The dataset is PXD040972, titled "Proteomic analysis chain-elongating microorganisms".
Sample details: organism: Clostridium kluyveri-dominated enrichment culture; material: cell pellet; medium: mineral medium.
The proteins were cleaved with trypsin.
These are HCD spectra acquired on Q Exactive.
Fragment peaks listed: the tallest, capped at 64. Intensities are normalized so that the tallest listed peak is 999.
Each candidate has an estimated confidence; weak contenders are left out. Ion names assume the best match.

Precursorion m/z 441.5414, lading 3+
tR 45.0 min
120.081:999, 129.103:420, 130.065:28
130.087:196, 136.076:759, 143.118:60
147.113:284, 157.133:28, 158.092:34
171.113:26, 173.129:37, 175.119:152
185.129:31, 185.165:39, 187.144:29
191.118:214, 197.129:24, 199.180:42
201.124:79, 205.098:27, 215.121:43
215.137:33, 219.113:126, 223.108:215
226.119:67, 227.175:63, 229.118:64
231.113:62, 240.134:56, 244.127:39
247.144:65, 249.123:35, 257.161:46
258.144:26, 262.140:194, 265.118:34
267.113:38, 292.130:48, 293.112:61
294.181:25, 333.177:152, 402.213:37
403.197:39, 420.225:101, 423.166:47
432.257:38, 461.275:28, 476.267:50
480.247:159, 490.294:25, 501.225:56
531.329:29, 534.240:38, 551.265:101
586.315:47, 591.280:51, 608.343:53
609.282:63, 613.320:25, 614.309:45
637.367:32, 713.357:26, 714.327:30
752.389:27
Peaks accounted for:
  120.08 b2-H2O++
  129.10 y1-H2O
  130.09 y1-NH3
  136.08 Imm-Y
  147.11 y1
  191.12 int. FA-CO
  219.11 int. FA
  240.13 b2-NH3
  244.13 y2-H2O
  257.16 b2
  262.14 y2
  265.12 int. YE-CO
  292.13 int. QY
  293.11 int. YE
  333.18 y3
  402.21 b3-H2O
  403.20 b3-NH3
  420.23 b3
  480.25 y4
  534.24 b4-NH3
  551.27 b4
  591.28 y5-H2O
  609.28 y5
  714.33 b5
Interpretation: KQYMYEFADK (prob. 99%)
Formula: C61H87N13O18S
Theoretical neutral mass: 1321.6013 Da
Precursor mass error: +0.8 ppm
Intensity explained: 69%
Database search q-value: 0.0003
Neutral mass: 1321.602 Da